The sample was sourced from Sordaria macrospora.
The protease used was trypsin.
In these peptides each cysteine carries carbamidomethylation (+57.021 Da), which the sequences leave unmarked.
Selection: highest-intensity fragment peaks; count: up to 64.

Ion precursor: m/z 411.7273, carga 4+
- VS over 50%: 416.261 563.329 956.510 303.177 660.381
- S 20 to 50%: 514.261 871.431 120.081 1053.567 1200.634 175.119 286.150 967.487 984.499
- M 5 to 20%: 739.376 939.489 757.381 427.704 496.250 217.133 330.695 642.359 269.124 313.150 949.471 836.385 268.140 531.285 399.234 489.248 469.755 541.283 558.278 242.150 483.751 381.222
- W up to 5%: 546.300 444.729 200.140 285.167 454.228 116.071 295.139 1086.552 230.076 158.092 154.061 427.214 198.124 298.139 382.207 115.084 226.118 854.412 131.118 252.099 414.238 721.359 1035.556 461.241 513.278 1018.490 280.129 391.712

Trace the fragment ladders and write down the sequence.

The neutral mass is 1642.880 Da for the 4+ precursor at m/z 411.7273.

In the y series, reading runs from the C-terminus and begins at water plus a proton (19.018):
y1 175.119: +156.101 = R
y2 303.177: +128.058 = Q
y3 416.261: +113.084 = L/I
y4 563.329: +147.068 = F
y5 660.381: +97.052 = P
From the end of the y ladder to the whole peptide (MH+): 983.51 = residues left unassigned

b-ion series, N-terminus onward, starting at 1.007 (a proton):
b2 286.150: +285.143 = perhaps E + R, or V + W (order unknown)
b3 399.234: +113.084 = L/I
b4 514.261: +115.027 = D
b5 642.359: +128.098 = K
b6 757.381: +115.022 = D
b7 871.431: +114.050 = N

Across the two ladders, b 871.431 to the complement of y 660.381: 113.08 = L/I

Combined: {285.143}LDKDNLPFLQR. These steps give only the mass of each gap. Leu and Ile weigh the same, so both are written L.

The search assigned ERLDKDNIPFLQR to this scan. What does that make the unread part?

285.143: ER, 285.144 by calculation
The peptide's calculated mass is 1642.879 Da.

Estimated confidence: 99%
Marked peaks: 416.261 y3, 563.329 y4, 303.177 y2, 660.381 y5, 514.261 b4, 871.431 b7, 120.081 immonium F, 175.119 y1, 286.150 b2, 967.487 b8-17, 739.376 b6-18, 757.381 b6, 427.704 b7-17^2, 496.250 b4-18, 330.695 y5^2, 642.359 b5, 269.124 b2-17, 268.140 b2-18, 399.234 b3, 541.283 b9^2, 242.150 internal LQ, 483.751 b8-18^2, 381.222 b3-18, 546.300 y4-17, 285.167 y2-18, 230.076 internal DN, 158.092 y1-17, 427.214 b7-18^2, 382.207 b3-17